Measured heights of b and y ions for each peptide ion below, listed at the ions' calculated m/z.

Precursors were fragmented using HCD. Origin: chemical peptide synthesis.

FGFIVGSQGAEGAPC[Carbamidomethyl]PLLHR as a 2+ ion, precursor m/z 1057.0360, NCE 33
175.1190	40	y1
205.0972	6	b2
312.1779	26	y2
352.1656	84	b3
425.2619	15	y3
465.2496	23	b4
564.3181	10	b5
621.3395	6	b6
635.3987	33	y5
775.3806	7	y15 2+
824.9149	18	y16 2+
892.4822	100	y7
963.5193	21	y8
1020.5408	68	y9
1149.5834	28	y10
1220.6205	25	y11
1277.6420	54	y12
1405.7004	14	y13
1492.7325	19	y14
1549.7540	49	y15
1648.8224	19	y16

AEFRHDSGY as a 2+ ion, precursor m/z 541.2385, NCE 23
182.0812	34	y1
201.0870	22	b2
239.1026	18	y2
326.1347	29	y3
378.6748	22	b6 2+
422.1908	75	b7 2+
441.1987	100	y7 2+
450.7016	92	b8 2+
504.2565	16	b4
505.7200	17	y8 2+
578.2205	12	y5
641.3154	18	b5
734.3217	12	y6
756.3423	43	b6
843.3744	17	b7
881.3900	41	y7
900.3959	17	b8

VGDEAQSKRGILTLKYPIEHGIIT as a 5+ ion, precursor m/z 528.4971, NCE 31
120.0655	100	y1
157.0972	18	b2
233.1496	27	y2
272.1241	9	b3
401.1667	3	b4
428.5835	7	y11 3+
440.2504	4	y8 2+
486.2489	1	b9 2+
521.7820	4	y9 2+
540.3140	6	y5
587.3282	11	b16 3+
619.6791	2	b17 3+
627.8437	4	b12 2+
642.3715	11	y11 2+
657.3738	2	b18 3+
678.3675	7	b13 2+
700.3880	13	b19 3+
734.9095	11	b14 2+
746.0743	5	b20 3+
749.4374	12	y13 2+
765.0815	68	b21 3+
798.9570	12	b15 2+
802.7762	16	b22 3+
879.4935	6	y8
880.4887	7	b16 2+
1042.5568	2	y9

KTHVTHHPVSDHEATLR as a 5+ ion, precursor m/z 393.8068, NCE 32
175.1190	59	y1
195.1290	3	y3 2+
284.1661	6	b5 2+
288.2030	22	y2
343.1771	3	y9 3+
352.6956	6	b6 2+
363.6983	41	y6 2+
367.2088	9	b3
375.5280	28	y10 3+
389.2507	59	y3
421.2118	25	y7 2+
460.2878	100	y4
464.7278	56	y8 2+
466.9006	6	y12 3+
500.5832	3	y13 3+
514.2620	41	y9 2+
562.7884	38	y10 2+
589.3304	56	y5
620.3151	9	b11 2+
631.3178	9	y11 2+
704.3839	6	b6
726.3893	16	y6
841.4163	6	y7
928.4483	16	y8

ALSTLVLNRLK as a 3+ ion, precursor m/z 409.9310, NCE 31
147.1128	16	y1
185.1284	28	b2
260.1969	4	y2
272.1605	2	b3
322.2161	5	y5 2+
371.7503	16	y6 2+
416.2980	6	y3
428.2924	25	y7 2+
478.8162	18	y8 2+
522.3322	60	y9 2+
530.3409	40	y4
578.8743	8	y10 2+
643.4250	100	y5
742.4934	72	y6
855.5775	33	y7
956.6251	4	y8

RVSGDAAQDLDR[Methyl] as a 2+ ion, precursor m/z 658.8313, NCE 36
189.1346	100	y1
256.1768	2	b2
304.1616	3	y2
329.1694	3	b7 2+
343.2088	2	b3
400.2303	8	b4
417.2456	69	y3
450.7121	3	b9 2+
515.2573	74	b5
532.2725	2	y4
586.2944	17	b6
657.3315	19	b7
731.3682	5	y6
785.3900	17	b8
802.4053	65	y7
900.4170	83	b9
917.4323	3	y8
974.4537	6	y9
1013.5010	9	b10
1061.4858	26	y10
1128.5280	60	b11
1160.5542	14	y11

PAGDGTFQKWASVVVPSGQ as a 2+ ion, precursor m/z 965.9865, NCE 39
147.0764	36	y1
169.0972	15	b2
204.0979	36	y2
226.1186	11	b3
291.1299	31	y3
341.1456	27	b4
388.1827	100	y4
398.1670	4	b5
487.2511	10	y5
499.2147	8	b6
580.2802	3	b11 2+
623.7962	2	b12 2+
646.2831	8	b7
774.3417	14	b8
902.4366	13	b9
1088.5160	4	b10
1159.5531	7	b11
1246.5851	4	b12
1345.6536	4	b13
1444.7219	3	b14

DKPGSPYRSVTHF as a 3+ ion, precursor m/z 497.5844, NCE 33
166.0863	13	y1
244.1292	16	b2
303.1452	26	y2
404.1928	6	y3
451.2299	2	b8 2+
503.7589	8	y8 2+
547.2749	7	y9 2+
575.7856	15	y10 2+
590.2933	1	y5
594.8040	1	b11 2+
624.3120	100	y11 2+
901.4526	3	b8
1006.5105	5	y8
1093.5425	1	y9
1150.5640	2	y10

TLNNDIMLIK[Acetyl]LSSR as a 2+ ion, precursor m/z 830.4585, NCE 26
175.1190	3	y1
215.1390	16	b2
262.1510	12	y2
329.1819	7	b3
349.1830	26	y3
443.2249	4	b4
462.2671	28	y4
558.2518	19	b5
632.3726	62	y5
671.3359	8	b6
723.3927	5	y12 2+
745.4567	45	y6
779.9347	1	y13 2+
802.3763	5	b7
858.5407	50	y7
915.4604	5	b8
989.5812	100	y8
1028.5444	4	b9
1102.6653	34	y9
1198.6500	3	b10
1217.6923	20	y10
1311.7341	2	b11
1331.7351	20	y11
1398.7661	1	b12
1445.7781	22	y12

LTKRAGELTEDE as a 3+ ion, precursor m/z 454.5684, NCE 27
148.0604	68	y1
215.1390	11	b2
263.0874	31	y2
378.7218	8	b7 2+
435.2638	18	b8 2+
485.7876	33	b9 2+
499.3351	2	b4
550.3090	37	b10 2+
570.3722	1	b5
607.8224	100	b11 2+
627.3937	2	b6
756.4363	14	b7
869.5203	9	b8
970.5680	2	b9